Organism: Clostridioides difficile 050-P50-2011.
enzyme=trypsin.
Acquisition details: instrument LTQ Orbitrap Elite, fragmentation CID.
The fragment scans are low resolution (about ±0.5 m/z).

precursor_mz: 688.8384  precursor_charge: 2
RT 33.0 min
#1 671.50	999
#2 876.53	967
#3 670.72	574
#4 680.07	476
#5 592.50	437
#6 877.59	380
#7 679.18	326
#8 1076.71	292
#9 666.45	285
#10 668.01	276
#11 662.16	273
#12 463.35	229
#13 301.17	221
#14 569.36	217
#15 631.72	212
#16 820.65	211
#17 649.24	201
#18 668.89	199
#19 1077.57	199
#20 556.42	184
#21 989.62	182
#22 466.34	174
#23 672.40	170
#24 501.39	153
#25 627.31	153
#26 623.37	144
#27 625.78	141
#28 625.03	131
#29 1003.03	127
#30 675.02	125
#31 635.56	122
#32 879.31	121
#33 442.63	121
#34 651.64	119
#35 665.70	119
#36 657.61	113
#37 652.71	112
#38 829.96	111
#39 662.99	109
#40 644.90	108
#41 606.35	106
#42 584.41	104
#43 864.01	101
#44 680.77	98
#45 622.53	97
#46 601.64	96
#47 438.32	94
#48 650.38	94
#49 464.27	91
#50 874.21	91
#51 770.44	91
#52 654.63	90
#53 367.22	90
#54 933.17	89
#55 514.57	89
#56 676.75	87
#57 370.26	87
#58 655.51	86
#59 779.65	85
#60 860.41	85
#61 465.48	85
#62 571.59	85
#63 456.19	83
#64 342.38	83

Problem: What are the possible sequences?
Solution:
* NGESIGNIETTNK (98%)

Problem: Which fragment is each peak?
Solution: 463.35 y4 | 592.50 y5 | 876.53 y8 | 989.62 y9 | 1076.71 y10 | 301.17 b3 | 501.39 b5 | 370.26 b4-H2O | 680.07 precursor-H2O++ | 464.27 y4 isotope | 877.59 y8 isotope | 1077.57 y10 isotope

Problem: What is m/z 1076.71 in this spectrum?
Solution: You are looking at y10 at m/z 1076.71, which corresponds to the last 10 residues (SIGNIETTNK), charge 1+.

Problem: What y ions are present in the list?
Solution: y4, y5, y8, y9 and y10.